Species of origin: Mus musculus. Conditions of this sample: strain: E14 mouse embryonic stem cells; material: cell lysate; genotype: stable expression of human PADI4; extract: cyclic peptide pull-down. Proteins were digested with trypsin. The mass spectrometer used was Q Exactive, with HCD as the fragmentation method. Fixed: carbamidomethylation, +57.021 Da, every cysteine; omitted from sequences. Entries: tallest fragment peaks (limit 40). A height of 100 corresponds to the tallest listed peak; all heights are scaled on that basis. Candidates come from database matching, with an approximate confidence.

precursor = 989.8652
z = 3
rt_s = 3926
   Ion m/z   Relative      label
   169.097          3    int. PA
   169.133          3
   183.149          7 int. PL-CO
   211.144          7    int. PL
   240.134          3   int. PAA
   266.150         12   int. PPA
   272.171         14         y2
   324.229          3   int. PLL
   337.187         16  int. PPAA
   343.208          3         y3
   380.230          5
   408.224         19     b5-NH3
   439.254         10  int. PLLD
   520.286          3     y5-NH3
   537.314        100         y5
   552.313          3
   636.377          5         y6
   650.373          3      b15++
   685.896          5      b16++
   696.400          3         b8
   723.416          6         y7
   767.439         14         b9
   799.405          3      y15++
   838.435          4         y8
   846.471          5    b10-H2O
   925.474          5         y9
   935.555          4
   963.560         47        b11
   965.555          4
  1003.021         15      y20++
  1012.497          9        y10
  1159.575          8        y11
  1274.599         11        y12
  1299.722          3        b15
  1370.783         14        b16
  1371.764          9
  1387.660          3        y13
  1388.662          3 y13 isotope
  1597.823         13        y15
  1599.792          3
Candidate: KPAAGLSAAPVPPAAAPLLDFSSDSVPPAPR (secure)
Formula: C135H215N35O40
Calculated mass: 2966.5866 Da
Explained intensity: 93%
Cleavages seen: 16 of 30
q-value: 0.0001
Species: Mus musculus
Order not shown by the fragments: K1-A8, P10-V11, P12-A15, P17-L18, P30-R31